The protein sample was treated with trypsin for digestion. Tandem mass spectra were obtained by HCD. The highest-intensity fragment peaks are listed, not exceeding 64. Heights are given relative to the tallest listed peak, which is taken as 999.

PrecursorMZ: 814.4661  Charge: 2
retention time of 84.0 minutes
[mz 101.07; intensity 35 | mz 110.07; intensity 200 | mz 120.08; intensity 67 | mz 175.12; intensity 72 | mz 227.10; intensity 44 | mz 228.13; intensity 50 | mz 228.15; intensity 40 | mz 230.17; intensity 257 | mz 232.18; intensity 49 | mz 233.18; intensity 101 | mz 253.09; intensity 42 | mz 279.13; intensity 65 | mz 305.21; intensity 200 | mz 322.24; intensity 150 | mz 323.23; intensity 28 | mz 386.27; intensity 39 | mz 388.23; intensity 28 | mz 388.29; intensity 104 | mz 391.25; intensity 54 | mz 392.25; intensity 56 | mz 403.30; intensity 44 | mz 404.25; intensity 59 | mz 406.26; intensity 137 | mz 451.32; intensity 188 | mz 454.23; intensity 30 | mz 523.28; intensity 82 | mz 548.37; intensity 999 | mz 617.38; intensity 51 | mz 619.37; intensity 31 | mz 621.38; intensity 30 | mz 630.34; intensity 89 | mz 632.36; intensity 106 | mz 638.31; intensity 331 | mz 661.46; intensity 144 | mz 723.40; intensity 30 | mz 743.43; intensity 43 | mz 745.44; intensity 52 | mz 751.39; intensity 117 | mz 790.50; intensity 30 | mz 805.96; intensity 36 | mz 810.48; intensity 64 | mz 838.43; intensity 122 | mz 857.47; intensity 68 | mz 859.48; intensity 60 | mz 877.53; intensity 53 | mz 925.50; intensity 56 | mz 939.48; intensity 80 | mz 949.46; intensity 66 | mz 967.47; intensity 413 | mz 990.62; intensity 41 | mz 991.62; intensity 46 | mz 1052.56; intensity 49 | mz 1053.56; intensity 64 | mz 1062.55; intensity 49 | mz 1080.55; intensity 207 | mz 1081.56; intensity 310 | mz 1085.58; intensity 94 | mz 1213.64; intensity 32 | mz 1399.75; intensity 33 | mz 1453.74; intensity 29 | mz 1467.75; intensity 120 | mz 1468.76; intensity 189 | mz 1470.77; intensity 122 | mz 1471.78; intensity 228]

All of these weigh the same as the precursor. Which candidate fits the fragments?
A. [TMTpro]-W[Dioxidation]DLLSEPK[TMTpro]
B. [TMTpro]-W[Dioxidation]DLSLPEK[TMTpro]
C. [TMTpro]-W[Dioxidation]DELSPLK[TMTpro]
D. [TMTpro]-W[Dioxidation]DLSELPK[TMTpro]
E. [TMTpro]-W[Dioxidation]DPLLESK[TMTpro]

Option D. The matched b and y ions number 8 for A, 8 for B, 6 for C, 12 for D and 4 for E.

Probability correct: 0.90
Assigned peaks: y2 548.37; b5 967.47; b2 638.31; b6 1080.55; tag ion 305.21; y1 451.32; y3 661.46; b4 838.43; b3 751.39; b1 523.28; a5 939.48; b5-H2O 949.46; a6 isotope 1053.56; y5 877.53; a6 1052.56; b6-H2O 1062.55; y6 isotope 991.62; y6 990.62; y4 790.50; a3 723.40